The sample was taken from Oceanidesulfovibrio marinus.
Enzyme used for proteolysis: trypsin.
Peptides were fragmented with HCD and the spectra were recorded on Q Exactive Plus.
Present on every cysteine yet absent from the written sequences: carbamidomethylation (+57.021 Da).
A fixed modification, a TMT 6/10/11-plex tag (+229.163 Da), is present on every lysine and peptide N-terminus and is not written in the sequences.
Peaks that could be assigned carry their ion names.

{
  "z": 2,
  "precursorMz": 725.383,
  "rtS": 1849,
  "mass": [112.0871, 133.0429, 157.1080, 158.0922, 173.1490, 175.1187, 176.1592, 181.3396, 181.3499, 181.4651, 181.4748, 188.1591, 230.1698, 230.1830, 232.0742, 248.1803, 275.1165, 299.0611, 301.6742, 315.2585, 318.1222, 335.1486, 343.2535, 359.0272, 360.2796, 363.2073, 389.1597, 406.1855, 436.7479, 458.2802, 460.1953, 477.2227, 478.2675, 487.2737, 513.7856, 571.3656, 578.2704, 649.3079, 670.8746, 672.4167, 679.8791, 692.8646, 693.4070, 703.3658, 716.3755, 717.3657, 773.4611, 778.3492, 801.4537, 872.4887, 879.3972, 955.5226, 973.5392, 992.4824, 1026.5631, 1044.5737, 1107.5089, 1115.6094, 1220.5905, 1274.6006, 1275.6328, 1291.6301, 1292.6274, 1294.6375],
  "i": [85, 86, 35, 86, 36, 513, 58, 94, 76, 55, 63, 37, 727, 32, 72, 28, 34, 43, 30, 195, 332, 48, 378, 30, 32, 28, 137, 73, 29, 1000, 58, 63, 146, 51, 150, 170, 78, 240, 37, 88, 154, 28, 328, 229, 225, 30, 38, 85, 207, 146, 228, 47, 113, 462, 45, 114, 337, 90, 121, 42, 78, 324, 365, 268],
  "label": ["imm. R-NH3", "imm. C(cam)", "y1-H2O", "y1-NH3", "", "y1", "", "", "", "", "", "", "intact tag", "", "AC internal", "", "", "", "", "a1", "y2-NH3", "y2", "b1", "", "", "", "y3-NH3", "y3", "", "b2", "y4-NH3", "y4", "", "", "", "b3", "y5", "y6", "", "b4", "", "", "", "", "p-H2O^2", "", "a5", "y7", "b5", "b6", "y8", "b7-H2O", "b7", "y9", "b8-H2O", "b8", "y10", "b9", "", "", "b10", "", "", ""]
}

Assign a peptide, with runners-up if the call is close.
LDITEATAACR, probability 0.99

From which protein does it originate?
DUF342 domain-containing protein (E8L03_05490, A0ABX6NFN3), residues 646 to 656 (other genes whose proteins hold it: 1).

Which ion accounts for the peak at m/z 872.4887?
The peak at m/z 872.4887 belongs to b6, i.e. the first 6 residues (LDITEA), charge 1+.

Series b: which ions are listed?
b1, b2, b3, b4, b5, b6, b7, b8, b9 and b10.

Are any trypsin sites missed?
No missed cleavages.